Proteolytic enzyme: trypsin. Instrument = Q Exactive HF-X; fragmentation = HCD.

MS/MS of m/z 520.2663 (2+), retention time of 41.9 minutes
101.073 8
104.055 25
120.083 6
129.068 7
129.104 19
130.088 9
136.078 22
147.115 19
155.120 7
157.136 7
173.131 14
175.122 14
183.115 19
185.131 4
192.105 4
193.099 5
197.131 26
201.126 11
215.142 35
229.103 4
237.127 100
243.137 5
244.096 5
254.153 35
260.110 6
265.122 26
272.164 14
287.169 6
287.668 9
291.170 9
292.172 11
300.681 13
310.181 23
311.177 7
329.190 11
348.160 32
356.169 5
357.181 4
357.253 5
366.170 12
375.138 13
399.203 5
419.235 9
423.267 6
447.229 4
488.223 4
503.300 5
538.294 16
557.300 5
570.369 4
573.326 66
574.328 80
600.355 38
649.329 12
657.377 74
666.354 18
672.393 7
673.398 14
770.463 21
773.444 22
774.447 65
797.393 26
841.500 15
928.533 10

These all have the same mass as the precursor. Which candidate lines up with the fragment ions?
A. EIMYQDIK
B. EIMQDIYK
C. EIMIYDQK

B, peptide EIMQDIYK. The b and y ions that match come to 5 for A, 8 for B and 5 for C.

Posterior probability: 0.99
Peaks accounted for:
215.142 → a2
797.393 → y6
104.055 → immonium M
310.181 → y2
136.078 → immonium Y
129.104 → y1-H2O
147.115 → y1
666.354 → y5
538.294 → y4
375.138 → internal MQD
649.329 → y5-NH3
292.172 → y2-H2O
130.088 → y1-NH3
101.073 → immonium Q
423.267 → y3
399.203 → y6^2
243.137 → b2
356.169 → b3-H2O
357.181 → internal QDI
488.223 → internal IMQD
447.229 → y7-NH3^2